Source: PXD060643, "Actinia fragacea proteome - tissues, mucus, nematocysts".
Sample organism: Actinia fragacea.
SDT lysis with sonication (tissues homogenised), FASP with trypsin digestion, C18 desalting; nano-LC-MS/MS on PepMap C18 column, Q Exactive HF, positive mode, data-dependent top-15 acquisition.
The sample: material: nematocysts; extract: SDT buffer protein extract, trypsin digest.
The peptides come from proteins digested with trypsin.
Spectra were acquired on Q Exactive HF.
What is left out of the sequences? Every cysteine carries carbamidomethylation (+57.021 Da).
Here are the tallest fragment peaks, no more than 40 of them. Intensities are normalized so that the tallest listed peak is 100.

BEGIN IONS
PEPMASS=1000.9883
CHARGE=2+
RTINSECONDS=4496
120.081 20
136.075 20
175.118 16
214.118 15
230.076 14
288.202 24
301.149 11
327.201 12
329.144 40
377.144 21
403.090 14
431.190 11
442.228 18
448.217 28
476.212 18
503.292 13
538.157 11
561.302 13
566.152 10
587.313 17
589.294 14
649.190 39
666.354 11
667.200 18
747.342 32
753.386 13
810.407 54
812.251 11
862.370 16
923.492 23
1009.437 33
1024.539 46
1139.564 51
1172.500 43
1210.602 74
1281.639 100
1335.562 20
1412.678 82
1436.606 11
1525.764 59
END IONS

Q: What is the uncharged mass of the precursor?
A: The neutral mass is 1999.962 Da, from (m/z − 1.00728) × 2.

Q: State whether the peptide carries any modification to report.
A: No, nothing to report.

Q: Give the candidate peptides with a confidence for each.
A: FDGGVLMAADTLGSYGSLAR - 99%

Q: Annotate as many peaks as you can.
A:
- y1, 175.118
- y5, 503.292
- y6, 666.354
- y7, 753.386
- y8, 810.407
- y9, 923.492
- y10, 1024.539
- y11, 1139.564
- y12, 1210.602
- y13, 1281.639
- y14, 1412.678
- y15, 1525.764
- b4, 377.144
- b5, 476.212
- b6, 589.294
- a5, 448.217
- a6, 561.302
- internal GGV, 214.118
- internal DGG, 230.076
- internal GGVL, 327.201
- internal DGGV, 329.144
- immonium F, 120.081
- immonium Y, 136.075